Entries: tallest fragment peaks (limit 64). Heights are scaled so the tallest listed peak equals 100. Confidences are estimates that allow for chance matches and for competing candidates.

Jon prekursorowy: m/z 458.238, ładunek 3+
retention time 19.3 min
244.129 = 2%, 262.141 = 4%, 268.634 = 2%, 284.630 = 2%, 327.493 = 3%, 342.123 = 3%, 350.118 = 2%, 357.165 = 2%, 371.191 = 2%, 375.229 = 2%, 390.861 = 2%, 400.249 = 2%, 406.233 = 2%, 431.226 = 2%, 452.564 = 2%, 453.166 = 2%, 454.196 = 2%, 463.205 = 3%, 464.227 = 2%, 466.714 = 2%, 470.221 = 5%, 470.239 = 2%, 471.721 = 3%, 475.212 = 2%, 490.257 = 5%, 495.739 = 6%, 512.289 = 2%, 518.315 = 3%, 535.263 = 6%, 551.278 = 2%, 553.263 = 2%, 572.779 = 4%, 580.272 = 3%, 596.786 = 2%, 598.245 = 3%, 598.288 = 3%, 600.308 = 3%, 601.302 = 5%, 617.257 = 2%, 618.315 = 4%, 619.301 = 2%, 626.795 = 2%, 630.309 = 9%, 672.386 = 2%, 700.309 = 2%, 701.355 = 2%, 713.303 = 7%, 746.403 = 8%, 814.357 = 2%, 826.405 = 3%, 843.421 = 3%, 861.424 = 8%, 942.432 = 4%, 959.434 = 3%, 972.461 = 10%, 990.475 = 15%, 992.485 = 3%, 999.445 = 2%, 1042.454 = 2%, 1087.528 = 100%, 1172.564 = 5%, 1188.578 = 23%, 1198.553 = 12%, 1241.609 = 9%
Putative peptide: LATPEDKQDIDK
Confidence: high, 99%
Modifications: none
Elemental formula: C58H97N15O23
Intensity explained: 65%
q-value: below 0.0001
From protein: Septin-5 (SEPTIN5, Q99719)
Neutral mass: 1371.692 Da
Stretches of unproven order: D11-K12
Fragment annotation: 1087.53 y9; 1188.58 y10; 990.48 y8; 972.46 y8-H2O; 630.31 y11 2+; 1241.61 y11-H2O; 861.42 y7; 746.40 y6; 495.74 y8 2+; 535.26 y9-H2O 2+; 490.26 y4; 618.32 y5; 262.14 y2; 843.42 y7-H2O; 600.31 y5-H2O; 598.29 internal-PEDKQ; 431.23 y7 2+; 244.13 y2-H2O; 375.23 y3; 452.56 precursor-NH3 3+

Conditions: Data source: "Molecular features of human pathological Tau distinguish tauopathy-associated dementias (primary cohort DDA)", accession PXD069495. Organism(s): Homo sapiens. Conditions of this sample: material: cerebral cortex; clinical group: chronic traumatic encephalopathy; extract: sarkosyl-insoluble fraction. Digestion of the proteins employed trypsin. The experiment used timsTOF Pro as its mass spectrometer.